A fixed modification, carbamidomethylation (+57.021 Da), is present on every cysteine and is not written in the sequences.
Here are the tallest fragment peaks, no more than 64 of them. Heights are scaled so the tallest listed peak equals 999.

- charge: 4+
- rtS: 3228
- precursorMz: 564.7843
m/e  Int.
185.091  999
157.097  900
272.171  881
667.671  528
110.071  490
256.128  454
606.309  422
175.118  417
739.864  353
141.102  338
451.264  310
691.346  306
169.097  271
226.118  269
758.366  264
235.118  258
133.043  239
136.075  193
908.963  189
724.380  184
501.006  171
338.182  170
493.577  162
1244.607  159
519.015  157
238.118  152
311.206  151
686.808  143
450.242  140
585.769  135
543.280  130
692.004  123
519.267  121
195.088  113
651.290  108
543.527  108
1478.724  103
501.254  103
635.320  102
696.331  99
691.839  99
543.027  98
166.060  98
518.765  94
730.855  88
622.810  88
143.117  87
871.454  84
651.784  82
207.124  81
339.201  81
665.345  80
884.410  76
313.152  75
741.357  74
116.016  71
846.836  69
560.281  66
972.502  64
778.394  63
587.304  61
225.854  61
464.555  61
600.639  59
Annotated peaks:
mz,ion
175.118,y1
450.242,y3
587.304,y4
758.366,y6
871.454,y7
972.502,y8
1244.607,y11
622.810,y11^2+
1478.724,y13
739.864,y13^2+
493.577,y13^3+
908.963,y17^2+
606.309,y17^3+
635.320,y18^3+
667.671,y19^3+
501.006,y19^4+
518.765,y20^4+
543.027,y21^4+
185.091,b2
256.128,b3
730.855,y13-H2O^2+
238.118,b3-H2O
157.097,a2
560.281,p-H2O^4+
141.102,internal-PA-CO
169.097,internal-PA
195.088,internal-HG
207.124,internal-PH-CO
226.118,internal-PAG
235.118,internal-PH
313.152,internal-SPAG
339.201,internal-PAGI
110.071,imm(H)
501.254,y19^4+ M+1
519.015,y20^4+ M+1
519.267,y20^4+ M+2
543.280,y21^4+ M+1
543.527,y21^4+ M+2
First choice: SPAPSPAGIPHGSQTIGNHFQR (99%)
Molecular formula: C98H150N32O30
Calculated mass: 2255.1196 Da
Matched intensity: 69%
Bonds covered: 13 of 21
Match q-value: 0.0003
From protein: AT-rich interactive domain-containing protein 2 (ARID2, Q68CP9)
Protein positions: 631-652
Protein's organism: Homo sapiens
Precursor neutral mass: 2255.108 Da
Stretches of unproven order: P6-I9, P10-H11, G12-Q14, G17-N18, F20-Q21

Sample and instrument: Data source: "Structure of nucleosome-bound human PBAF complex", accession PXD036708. Sample organism: Homo sapiens. Sample conditions: strain: Expi293F; material: purified recombinant PBAF complex bound to acetylated nucleosome; treatment: DSS cross-linking with ADP-BeF3. Digest: trypsin. Precursors were fragmented using HCD; instrument: Q Exactive.